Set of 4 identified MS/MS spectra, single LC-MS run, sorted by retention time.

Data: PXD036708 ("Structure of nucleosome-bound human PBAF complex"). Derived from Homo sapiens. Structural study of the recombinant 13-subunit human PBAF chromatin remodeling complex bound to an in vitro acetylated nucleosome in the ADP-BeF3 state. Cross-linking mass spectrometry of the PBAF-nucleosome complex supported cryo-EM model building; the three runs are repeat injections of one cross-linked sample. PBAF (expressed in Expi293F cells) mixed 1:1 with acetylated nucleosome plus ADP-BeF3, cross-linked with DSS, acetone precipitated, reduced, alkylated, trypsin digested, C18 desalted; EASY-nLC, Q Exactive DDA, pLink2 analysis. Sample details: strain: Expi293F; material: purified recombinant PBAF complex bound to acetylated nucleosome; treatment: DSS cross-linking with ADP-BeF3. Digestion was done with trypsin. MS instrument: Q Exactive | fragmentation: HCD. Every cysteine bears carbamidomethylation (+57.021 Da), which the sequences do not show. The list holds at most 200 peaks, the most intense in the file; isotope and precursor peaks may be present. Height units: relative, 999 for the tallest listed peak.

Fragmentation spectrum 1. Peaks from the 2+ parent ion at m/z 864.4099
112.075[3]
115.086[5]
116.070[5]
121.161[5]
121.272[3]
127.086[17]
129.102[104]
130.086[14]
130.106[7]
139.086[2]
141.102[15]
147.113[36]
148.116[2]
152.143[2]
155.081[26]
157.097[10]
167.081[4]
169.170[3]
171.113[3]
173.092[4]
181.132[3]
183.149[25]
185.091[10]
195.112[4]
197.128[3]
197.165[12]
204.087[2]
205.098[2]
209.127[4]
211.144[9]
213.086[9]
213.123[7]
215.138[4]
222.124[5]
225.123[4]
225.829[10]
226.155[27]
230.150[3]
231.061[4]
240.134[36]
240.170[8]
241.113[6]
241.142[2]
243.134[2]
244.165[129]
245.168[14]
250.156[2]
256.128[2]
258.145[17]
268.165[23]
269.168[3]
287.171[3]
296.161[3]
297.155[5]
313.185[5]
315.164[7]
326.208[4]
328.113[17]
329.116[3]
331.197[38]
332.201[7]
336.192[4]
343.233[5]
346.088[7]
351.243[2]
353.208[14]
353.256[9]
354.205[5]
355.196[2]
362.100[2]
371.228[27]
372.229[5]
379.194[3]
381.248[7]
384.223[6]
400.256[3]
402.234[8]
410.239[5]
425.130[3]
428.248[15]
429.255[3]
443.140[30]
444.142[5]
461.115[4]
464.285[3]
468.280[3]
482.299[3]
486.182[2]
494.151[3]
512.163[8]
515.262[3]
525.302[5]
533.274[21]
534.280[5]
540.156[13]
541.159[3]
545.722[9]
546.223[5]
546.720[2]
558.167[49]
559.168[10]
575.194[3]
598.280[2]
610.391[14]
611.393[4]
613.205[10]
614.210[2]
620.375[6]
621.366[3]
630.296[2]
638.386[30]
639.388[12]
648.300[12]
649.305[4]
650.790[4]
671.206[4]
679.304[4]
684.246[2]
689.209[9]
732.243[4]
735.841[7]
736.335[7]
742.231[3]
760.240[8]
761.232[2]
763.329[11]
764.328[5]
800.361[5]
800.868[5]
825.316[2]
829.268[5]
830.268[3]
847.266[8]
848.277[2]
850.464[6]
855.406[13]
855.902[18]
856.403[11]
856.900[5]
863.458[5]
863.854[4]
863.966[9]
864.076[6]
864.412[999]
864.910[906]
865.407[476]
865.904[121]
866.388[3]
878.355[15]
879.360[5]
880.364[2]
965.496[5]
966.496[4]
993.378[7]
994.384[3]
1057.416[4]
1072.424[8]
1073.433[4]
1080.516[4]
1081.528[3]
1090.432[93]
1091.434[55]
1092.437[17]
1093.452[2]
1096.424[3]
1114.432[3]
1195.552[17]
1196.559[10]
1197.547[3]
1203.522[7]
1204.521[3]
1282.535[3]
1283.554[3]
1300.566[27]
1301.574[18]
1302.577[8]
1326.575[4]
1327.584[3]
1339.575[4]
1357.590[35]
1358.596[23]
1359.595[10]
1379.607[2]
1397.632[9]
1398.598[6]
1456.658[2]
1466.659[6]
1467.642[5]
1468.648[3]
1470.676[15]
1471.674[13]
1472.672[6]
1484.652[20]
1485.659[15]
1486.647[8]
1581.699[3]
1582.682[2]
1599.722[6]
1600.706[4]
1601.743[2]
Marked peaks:
- internal GP-28, 127.086
- y1-18, 129.102
- y1-17, 130.086
- y1-18 M+1, 130.106
- y1, 147.113
- y1 M+1, 148.116
- internal GP, 155.081
- internal SP-28, 157.097
- internal SP-18, 167.081
- internal LG, 171.113
- internal PL-28, 183.149
- internal SP, 185.091
- internal PL, 211.144
- internal PD, 213.086
- internal EL-28, 215.138
- internal EL-18, 225.123
- y2-18, 226.155
- a2, 230.150
- internal DD, 231.061
- b2-18, 240.134
- internal EL, 243.134
- y2, 244.165
- y2 M+1, 245.168
- internal ASP, 256.128
- b2, 258.145
- internal LGP, 268.165
- internal LGP M+1, 269.168
- y3-18, 313.185
- internal PDD, 328.113
- internal PDD M+1, 329.116
- y3, 331.197
- y3 M+1, 332.201
- a3, 343.233
- internal DDD, 346.088
- b3-17, 354.205
- internal DDM, 362.100
- b3, 371.228
- b3 M+1, 372.229
- internal LGPL, 381.248
- y4-18, 384.223
- a4, 400.256
- y4, 402.234
- b4-18, 410.239
- b4, 428.248
- b4 M+1, 429.255
- internal PDDD, 443.140
- internal PDDD M+1, 444.142
- internal DDDD, 461.115
- y5-18, 515.262
- b5, 525.302
- y5, 533.274
- y5 M+1, 534.280
- y10^2, 545.722
- y10^2 M+1, 546.223
- y10^2 M+2, 546.720
- internal PDDDD, 558.167
- internal PDDDD M+1, 559.168
- b11^2, 598.280
- a6, 610.391
- a6 M+1, 611.393
- b6-18, 620.375
- b6-17, 621.366
- y6-18, 630.296
- b6, 638.386
- b6 M+1, 639.388
- y6, 648.300
- y6 M+1, 649.305
- y12^2, 650.790
- y13^2, 679.304
- internal PDDDDM, 689.209
- y14^2, 735.841
- y7, 763.329
- y7 M+1, 764.328
- y15^2, 800.361
- y15^2 M+1, 800.868
- b8, 850.464
- parent-18^2, 855.406
- parent-17^2, 855.902
- parent-17^2 M+1, 856.403
- parent-17^2 M+2, 856.900
- parent^2, 864.412
- parent^2 M+1, 864.910
- parent^2 M+2, 865.407
- parent^2 M+3, 865.904
- y8, 878.355
- y8 M+1, 879.360
- y8 M+2, 880.364
- b9, 965.496
- b9 M+1, 966.496
- y9, 993.378
- y9 M+1, 994.384
- y10-18, 1072.424
- y10-18 M+1, 1073.433
- b10, 1080.516
- b10 M+1, 1081.528
- y10, 1090.432
- y10 M+1, 1091.434
- y10 M+2, 1092.437
- b11, 1195.552
- b11 M+1, 1196.559
- y11, 1203.522
- y11 M+1, 1204.521
- y12-17, 1283.554
- y12, 1300.566
- y12 M+1, 1301.574
- y12 M+2, 1302.577
- b12, 1326.575
- b12 M+1, 1327.584
- y13-18, 1339.575
- y13, 1357.590
- y13 M+1, 1358.596
- y13 M+2, 1359.595
- b13-18, 1379.607
- b13, 1397.632
- a14, 1456.658
- y14, 1470.676
- y14 M+1, 1471.674
- y14 M+2, 1472.672
- b14, 1484.652
- b14 M+1, 1485.659
- b15, 1581.699
- y15-17, 1582.682
- y15, 1599.722
Likeliest peptide: KELGPLPDDDDMASPK
Chance of being right: 99%
Chemical formula: C73H118N18O28S
Explained intensity: 92%
Protein match: Protein polybromo-1 (PBRM1, Q86U86)
Position in protein: 623-638
Species: Homo sapiens
Observed mass: 1726.805 Da

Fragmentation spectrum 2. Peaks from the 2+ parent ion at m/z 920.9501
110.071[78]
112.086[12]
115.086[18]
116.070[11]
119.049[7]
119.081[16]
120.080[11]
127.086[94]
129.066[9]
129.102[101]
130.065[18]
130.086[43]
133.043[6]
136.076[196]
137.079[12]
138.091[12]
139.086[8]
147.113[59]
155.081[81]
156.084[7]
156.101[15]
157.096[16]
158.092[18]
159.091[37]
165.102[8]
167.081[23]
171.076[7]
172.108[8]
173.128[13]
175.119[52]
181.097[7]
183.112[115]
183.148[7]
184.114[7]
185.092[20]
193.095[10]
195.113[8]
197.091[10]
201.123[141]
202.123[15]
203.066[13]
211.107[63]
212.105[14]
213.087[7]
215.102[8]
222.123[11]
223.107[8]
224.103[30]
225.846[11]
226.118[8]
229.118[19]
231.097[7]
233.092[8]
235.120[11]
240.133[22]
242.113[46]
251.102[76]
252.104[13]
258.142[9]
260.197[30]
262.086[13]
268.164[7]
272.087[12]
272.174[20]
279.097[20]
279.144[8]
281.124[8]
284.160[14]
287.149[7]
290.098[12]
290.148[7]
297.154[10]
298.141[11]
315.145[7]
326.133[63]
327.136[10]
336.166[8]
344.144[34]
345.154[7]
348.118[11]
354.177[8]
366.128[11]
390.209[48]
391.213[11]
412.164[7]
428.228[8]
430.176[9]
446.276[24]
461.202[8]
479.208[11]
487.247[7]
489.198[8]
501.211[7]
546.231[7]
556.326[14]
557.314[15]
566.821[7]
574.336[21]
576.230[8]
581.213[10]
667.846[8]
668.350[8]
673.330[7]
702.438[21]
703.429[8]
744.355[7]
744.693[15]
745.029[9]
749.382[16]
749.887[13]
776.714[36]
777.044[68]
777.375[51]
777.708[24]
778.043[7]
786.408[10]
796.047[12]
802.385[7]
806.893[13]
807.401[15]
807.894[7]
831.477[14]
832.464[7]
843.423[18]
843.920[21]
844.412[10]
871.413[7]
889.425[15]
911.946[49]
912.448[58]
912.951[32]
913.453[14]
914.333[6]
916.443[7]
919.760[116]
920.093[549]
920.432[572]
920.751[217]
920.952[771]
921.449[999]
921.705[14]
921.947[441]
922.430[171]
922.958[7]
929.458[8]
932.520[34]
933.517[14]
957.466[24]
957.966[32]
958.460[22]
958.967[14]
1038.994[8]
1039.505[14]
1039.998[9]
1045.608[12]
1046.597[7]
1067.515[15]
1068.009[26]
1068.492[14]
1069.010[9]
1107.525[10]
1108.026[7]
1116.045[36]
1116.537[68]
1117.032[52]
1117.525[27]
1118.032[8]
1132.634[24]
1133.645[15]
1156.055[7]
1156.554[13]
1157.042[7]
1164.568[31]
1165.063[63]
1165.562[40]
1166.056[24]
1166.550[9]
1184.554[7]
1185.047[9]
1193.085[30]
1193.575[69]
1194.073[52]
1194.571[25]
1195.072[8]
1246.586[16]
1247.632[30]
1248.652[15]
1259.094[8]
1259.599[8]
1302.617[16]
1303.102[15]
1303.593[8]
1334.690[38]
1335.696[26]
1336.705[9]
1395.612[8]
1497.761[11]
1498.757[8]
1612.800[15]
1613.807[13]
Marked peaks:
- y1-18, 129.102
- y1-17, 130.086
- Imm-Y, 136.076
- Imm-Y M+1, 137.079
- y1, 147.113
- Imm-W, 159.091
- a2, 201.123
- b2-18, 211.107
- b2, 229.118
- y2, 260.197
- internal SDS-18, 272.087
- internal SDS, 290.098
- b3-18, 326.133
- b3-18 M+1, 327.136
- b3, 344.144
- internal DYS-18, 348.118
- internal DYS, 366.128
- internal QWL, 428.228
- y3, 446.276
- internal TEKQ, 487.247
- b4-18, 489.198
- y4-18, 556.326
- y4-17, 557.314
- y9^2, 566.821
- y4, 574.336
- b5-18, 576.230
- y11^2, 667.846
- y11^2 M+1, 668.350
- y5, 702.438
- y12^2, 749.382
- y12^2 M+1, 749.887
- y13^2, 806.893
- y13^2 M+1, 807.401
- y6, 831.477
- parent-18^2, 911.946
- parent-18^2 M+1, 912.448
- parent-18^2 M+2, 912.951
- parent-18^2 M+3, 913.453
- parent^2, 920.952
- parent^2 M+1, 921.449
- parent^2 M+2, 921.947
- y7, 932.520
- y7 M+1, 933.517
- y8, 1045.608
- y9, 1132.634
- y9 M+1, 1133.645
- y11, 1334.690
- y11 M+1, 1335.696
- y11 M+2, 1336.705
- b12, 1395.612
- y12, 1497.761
- y12 M+1, 1498.757
- y13, 1612.800
- y13 M+1, 1613.807
Likeliest peptide: EVDYSDSLTEKQWLK
Chance of being right: 99%
Chemical formula: C82H125N19O29
Explained intensity: 46%
Protein match: SWI/SNF-related matrix-associated actin-dependent regulator of chromatin subfamily A member 4 (SMARCA4, P51532)
Position in protein: 1376-1390
Species: Homo sapiens
Observed mass: 1839.886 Da

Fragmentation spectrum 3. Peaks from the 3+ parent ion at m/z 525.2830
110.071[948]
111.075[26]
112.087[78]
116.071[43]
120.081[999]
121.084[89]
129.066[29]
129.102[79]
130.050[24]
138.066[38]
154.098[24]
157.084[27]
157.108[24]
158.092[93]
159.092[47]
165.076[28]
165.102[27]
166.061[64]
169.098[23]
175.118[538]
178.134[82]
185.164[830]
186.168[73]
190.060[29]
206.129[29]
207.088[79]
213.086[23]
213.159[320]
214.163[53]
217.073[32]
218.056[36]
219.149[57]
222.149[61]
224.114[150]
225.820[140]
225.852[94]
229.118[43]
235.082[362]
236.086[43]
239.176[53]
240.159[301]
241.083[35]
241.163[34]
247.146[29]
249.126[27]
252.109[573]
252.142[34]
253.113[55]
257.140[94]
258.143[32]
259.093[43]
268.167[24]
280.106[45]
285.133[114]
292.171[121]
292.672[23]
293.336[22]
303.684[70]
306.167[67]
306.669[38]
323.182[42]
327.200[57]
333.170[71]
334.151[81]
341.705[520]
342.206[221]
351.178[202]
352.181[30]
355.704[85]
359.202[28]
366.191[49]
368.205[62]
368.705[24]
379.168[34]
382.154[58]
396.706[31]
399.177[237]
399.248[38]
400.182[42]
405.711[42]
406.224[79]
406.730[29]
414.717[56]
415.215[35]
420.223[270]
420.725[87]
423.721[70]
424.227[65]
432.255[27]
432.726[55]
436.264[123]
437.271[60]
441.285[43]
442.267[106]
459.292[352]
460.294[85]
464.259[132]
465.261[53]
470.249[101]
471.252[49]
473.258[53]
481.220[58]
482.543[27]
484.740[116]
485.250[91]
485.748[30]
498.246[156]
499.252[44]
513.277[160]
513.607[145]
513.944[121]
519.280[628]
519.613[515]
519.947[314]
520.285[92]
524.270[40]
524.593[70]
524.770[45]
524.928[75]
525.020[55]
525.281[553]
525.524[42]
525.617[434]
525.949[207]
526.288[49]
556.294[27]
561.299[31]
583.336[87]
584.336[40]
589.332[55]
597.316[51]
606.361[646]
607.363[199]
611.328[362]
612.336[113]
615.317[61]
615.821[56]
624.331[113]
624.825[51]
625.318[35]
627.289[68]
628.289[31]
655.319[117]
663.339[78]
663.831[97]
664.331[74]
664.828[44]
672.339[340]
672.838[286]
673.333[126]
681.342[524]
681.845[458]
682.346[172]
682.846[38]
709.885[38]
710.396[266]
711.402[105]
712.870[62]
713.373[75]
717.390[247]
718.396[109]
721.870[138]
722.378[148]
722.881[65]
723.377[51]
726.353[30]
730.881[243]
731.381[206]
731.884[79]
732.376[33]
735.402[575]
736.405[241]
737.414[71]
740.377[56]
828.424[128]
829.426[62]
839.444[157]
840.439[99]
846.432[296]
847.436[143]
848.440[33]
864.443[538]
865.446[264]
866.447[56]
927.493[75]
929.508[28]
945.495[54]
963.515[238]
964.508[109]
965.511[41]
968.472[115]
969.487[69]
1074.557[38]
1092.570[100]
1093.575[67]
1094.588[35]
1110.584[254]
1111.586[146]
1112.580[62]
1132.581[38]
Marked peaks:
- Imm-H, 110.071
- Imm-H M+1, 111.075
- Imm-R-17, 112.087
- y1-18, 157.108
- y1-17, 158.092
- y1, 175.118
- b4^2, 247.146
- b5^2, 303.684
- y5^2, 355.704
- b6-18^2, 359.202
- b6^2, 368.205
- b6^2 M+1, 368.705
- y6^2, 420.223
- y6^2 M+1, 420.725
- b7-18^2, 423.721
- b7-18^2 M+1, 424.227
- b7^2, 432.726
- y7^2, 484.740
- parent-18^3, 519.280
- parent-18^3 M+1, 519.613
- parent-18^3 M+2, 519.947
- parent-18^3 M+3, 520.285
- parent^3, 525.281
- parent^3 M+1, 525.617
- parent^3 M+2, 525.949
- parent^3 M+3, 526.288
- b5, 606.361
- b5 M+1, 607.363
- y5, 710.396
- y5 M+1, 711.402
- b6-18, 717.390
- b6-18 M+1, 718.396
- y11-18^2, 721.870
- y11-17^2, 722.378
- y11-17^2 M+1, 722.881
- y11-17^2 M+2, 723.377
- y11^2, 730.881
- y11^2 M+1, 731.381
- y11^2 M+2, 731.884
- b6, 735.402
- b6 M+1, 736.405
- b6 M+2, 737.414
- y6, 839.444
- b7-18, 846.432
- b7-18 M+1, 847.436
- b7-18 M+2, 848.440
- b7, 864.443
- b7 M+1, 865.446
- b7 M+2, 866.447
- y7, 968.472
Likeliest peptide: LIHELEEERHLR
Chance of being right: 90%
Chemical formula: C68H112N22O21
Explained intensity: 40%
Protein match: Nck-associated protein 5 (NCKAP5, O14513)
Position in protein: 73-84
Species: Homo sapiens
Observed mass: 1572.827 Da

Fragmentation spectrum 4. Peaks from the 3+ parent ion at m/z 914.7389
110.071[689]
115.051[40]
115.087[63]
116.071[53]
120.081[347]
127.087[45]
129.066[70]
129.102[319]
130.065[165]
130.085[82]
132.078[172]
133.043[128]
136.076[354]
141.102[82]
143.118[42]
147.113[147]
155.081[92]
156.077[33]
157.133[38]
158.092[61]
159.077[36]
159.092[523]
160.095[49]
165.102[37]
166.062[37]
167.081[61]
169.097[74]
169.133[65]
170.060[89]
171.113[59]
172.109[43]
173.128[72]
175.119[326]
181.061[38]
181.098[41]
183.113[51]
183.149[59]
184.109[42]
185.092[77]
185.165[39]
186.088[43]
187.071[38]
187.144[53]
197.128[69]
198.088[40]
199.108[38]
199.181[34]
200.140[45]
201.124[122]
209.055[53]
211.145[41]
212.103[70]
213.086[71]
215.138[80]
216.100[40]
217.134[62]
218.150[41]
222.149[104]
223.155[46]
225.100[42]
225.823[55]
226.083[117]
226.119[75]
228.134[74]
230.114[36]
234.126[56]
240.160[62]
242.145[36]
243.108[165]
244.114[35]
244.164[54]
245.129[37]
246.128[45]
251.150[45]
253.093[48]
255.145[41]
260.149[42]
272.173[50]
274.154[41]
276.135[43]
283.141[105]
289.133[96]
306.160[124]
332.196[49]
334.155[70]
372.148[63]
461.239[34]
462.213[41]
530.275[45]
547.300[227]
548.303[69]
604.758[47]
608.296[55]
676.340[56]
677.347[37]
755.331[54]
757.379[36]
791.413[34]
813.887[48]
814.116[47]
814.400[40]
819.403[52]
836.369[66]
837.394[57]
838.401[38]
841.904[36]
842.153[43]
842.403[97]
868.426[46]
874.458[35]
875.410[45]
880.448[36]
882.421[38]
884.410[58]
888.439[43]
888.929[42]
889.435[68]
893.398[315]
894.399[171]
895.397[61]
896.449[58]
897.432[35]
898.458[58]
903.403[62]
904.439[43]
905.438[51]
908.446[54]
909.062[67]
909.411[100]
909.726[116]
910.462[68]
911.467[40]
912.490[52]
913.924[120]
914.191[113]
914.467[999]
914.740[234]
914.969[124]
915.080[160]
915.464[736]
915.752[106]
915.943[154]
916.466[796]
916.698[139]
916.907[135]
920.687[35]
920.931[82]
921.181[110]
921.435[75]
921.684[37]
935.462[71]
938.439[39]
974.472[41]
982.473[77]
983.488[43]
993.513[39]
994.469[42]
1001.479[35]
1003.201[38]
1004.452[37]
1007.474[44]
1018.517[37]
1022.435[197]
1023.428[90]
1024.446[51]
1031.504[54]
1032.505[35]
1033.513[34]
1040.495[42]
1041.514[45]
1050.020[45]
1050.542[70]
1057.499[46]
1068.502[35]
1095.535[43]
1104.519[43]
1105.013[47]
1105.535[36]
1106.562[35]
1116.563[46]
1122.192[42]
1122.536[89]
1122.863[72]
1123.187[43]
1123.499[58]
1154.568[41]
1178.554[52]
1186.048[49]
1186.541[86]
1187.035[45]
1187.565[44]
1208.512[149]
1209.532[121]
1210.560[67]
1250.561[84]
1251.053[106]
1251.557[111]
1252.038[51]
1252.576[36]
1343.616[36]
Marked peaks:
- Imm-H, 110.071
- Imm-F, 120.081
- y1-18, 129.102
- y1-17, 130.085
- Imm-C(cam), 133.043
- Imm-Y, 136.076
- y1, 147.113
- y2-18, 200.140
- y2-17, 201.124
- y2, 218.150
- b2-18, 225.100
- b2-17, 226.083
- b2, 243.108
- b2 M+1, 244.114
- y3, 332.196
- b3, 372.148
- y4, 461.239
- y5, 608.296
- y6, 755.331
- y7, 868.426
- y14^2, 875.410
- parent-17^3, 909.062
- parent^3, 914.740
- parent^3 M+1, 915.080
- y8, 982.473
- y9, 1095.535
- y18^2, 1104.519
- y18^2 M+1, 1105.013
- y19^2, 1186.048
- y19^2 M+1, 1186.541
- y19^2 M+2, 1187.035
- y10, 1210.560
- y20^2, 1250.561
- y20^2 M+1, 1251.053
- y20^2 M+2, 1251.557
Likeliest peptide: NQEYETLDHLECDLNLM[+15.9949]FENAK
Chance of being right: 90%
Chemical formula: C116H176N30O43S2
Explained intensity: 24%
Protein match: Protein polybromo-1 (PBRM1, Q86U86)
Position in protein: 439-460
Species: Homo sapiens
Observed mass: 2741.195 Da